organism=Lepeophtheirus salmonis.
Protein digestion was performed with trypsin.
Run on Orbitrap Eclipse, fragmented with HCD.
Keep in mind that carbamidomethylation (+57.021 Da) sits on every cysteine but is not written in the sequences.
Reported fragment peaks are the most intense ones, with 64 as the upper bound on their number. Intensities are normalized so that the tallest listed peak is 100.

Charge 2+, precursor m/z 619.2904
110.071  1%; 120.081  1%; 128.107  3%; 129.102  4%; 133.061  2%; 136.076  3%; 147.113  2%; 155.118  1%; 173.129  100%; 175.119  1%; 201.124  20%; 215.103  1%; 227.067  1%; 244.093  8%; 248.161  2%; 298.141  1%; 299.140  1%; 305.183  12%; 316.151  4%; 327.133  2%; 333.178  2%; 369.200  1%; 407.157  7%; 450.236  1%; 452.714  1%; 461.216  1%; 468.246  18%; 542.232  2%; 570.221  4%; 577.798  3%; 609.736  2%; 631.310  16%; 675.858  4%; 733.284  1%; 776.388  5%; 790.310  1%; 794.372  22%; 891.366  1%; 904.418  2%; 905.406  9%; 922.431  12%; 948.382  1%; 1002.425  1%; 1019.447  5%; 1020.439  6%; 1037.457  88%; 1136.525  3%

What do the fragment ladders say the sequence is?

The precursor's neutral mass is 1236.566 Da, given m/z 619.2904 and charge 2+.

We read the y series from the C-terminus, starting from water plus a proton (19.018):
y1 147.113: +128.095 = K
y2 248.161: +101.048 = T
y3 305.183: +57.022 = G
y4 468.246: +163.063 = Y
y5 631.310: +163.064 = Y
y6 794.372: +163.062 = Y
y7 922.431: +128.059 = Q
y8 1037.457: +115.026 = D
y9 1136.525: +99.068 = V
Difference between MH+ and the last y ion: 101.05 = T

In the b series, reading runs from the N-terminus and begins at a proton (1.007):
b2 201.124: +200.117 = a mass that would fit L/I + S, or T + V
b3 316.151: +115.027 = D

Calculated mass 1236.566 Da; matched peptide TVDQYYYGTK.

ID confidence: firm, 99%
Ion assignments:
ion	m/z
y1-H2O	129.102
immonium Y	136.076
y1	147.113
a2	173.129
b2	201.124
int(VD)	215.103
int(DQ)	244.093
y2	248.161
b3-H2O	298.141
int(YY-CO)	299.140
y3	305.183
b3	316.151
int(YY)	327.133
int(DQY)	407.157
y4-H2O	450.236
y7-H2O(2+)	452.714
y4	468.246
int(DQYY)	570.221
y5	631.310
y6	794.372
y7-H2O	904.418
y7-NH3	905.406
y7	922.431
y8-H2O	1019.447
y8-NH3	1020.439
y8	1037.457
y9	1136.525